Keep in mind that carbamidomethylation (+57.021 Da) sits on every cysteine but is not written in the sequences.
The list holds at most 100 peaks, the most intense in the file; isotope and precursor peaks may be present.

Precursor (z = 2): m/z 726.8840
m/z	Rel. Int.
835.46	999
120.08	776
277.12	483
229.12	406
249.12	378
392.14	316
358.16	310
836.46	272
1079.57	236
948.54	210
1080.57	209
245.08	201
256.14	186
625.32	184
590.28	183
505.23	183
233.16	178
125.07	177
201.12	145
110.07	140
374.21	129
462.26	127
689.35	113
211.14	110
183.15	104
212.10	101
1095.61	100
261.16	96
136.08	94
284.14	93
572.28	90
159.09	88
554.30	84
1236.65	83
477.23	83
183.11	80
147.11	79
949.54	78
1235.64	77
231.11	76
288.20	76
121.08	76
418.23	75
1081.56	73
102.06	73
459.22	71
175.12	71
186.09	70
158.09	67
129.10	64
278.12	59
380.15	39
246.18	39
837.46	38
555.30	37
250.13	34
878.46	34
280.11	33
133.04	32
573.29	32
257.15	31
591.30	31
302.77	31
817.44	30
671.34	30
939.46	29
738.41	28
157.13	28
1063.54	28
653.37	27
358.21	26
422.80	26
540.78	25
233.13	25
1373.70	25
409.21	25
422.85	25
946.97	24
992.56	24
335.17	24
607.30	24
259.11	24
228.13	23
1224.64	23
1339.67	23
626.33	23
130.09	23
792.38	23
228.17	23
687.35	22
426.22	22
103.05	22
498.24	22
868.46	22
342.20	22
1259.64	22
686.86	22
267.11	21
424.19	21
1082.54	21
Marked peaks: 102.06 is Imm-E, 120.08 is Imm-F, 121.08 is Imm-F 13C, 129.10 is y1-18, 130.09 is y1-17, 136.08 is Imm-Y, 147.11 is y1, 183.15 is int LP-28, 201.12 is a2, 211.14 is int LP, 228.17 is y2-18, 229.12 is b2, 233.16 is int FL-28, 245.08 is int DE, 246.18 is y2, 249.12 is int EF-28, 250.13 is int EF-28 13C, 259.11 is int EF-18, 261.16 is int FL, 277.12 is int EF, 278.12 is int EF 13C, 358.16 is b3, 358.21 is int FLP, 374.21 is int PIY, 380.15 is int YSQ[Deamidated], 392.14 is int DEF, 418.23 is y7(2+), 462.26 is y4, 477.23 is a4, 505.23 is b4, 590.28 is int PIYSQ[Deamidated], 607.30 is y5-18, 625.32 is y5, 626.33 is y5 13C, 689.35 is int PIYSQ[Deamidated]V, 738.41 is y6, 835.46 is y7, 836.46 is y7 13C, 837.46 is y7 13C2, 948.54 is y8, 949.54 is y8 13C, 1095.61 is y9, 1224.64 is y10, 1339.67 is y11
Ranking:
* LDEFLPIYSQ[Deamidated]VK	confident
Modified residues: deamidation on Q10; Formula: C69H105N13O21; Share of listed intensity explained: 70%; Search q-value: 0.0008; Measured neutral mass: 1451.753 Da

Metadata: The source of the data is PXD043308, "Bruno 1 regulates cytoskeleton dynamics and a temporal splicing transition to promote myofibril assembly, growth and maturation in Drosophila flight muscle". Taxonomy: Drosophila melanogaster. Experimental condition: material: flight muscle. Proteolysis: trypsin. MS2 spectra: HCD, acquired on Q Exactive HF.